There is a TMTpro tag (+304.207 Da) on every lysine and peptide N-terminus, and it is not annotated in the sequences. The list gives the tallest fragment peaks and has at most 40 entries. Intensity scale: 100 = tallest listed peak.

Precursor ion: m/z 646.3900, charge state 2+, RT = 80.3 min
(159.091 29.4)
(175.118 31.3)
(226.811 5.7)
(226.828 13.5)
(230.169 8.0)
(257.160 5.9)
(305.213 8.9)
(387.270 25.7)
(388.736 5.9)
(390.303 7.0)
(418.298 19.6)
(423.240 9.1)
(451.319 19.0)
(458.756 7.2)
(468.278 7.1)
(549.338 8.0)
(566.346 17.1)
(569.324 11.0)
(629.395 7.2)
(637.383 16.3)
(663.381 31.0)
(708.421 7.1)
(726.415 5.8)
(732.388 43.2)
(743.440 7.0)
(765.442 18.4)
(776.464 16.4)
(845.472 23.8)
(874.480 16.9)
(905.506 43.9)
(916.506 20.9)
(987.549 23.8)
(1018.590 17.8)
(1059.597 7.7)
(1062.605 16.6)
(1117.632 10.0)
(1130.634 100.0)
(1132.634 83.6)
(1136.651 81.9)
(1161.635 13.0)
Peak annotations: 175.118 (y1 +R); 387.270 (y3 +LV); 629.395 (y5 +LE); 743.440 (y6 +N); 874.480 (y7 +M); 418.298 (b1 +L); 549.338 (b2 +M); 663.381 (b3 +N); 776.464 (b4 +L); 905.506 (b5 +E); 1018.590 (b6 +L); 257.160 (y2-NH3); 726.415 (y6-NH3); 390.303 (a1); 637.383 (parent-H2O^2); 305.213 (cleaved tag)
Putative IDs:
  LMNLELVR, confident
Calculated mass: 1290.7654 Da | Intensity explained: 32% | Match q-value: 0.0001 | Source protein: Nicotinate-nucleotide adenylyltransferase (Bd2547, Q6MK64) | Position in protein: 211-218 | Taxon: Bdellovibrio bacteriovorus | Order not shown by the fragments: none
Likely co-fragmented peptide: YTYLAAWGAADK [z=3] - 451.319 (y1); 566.346 (y2); 569.324 (b2); 708.421 (y4); 732.388 (b3); 765.442 (y5); 845.472 (b4); 916.506 (b5); 987.549 (b6)

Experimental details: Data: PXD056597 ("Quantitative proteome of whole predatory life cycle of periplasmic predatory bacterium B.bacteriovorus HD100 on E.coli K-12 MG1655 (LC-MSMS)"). Source organism: Bdellovibrio bacteriovorus HD100. Cell pellets boiled in SDS/DTT, SP3 cleanup, trypsin digestion, TMTpro 18-plex labelling with pooled reference, high-pH reversed-phase prefractionation into 9 pools, nano-LC C18 DDA on Orbitrap with HCD. Sample details: strain: HD100 and K-12 MG1655; material: cell pellet; genotype: wild type; medium: Ca/HEPES buffer. enzyme=trypsin. Acquisition was done on Orbitrap Fusion Lumos.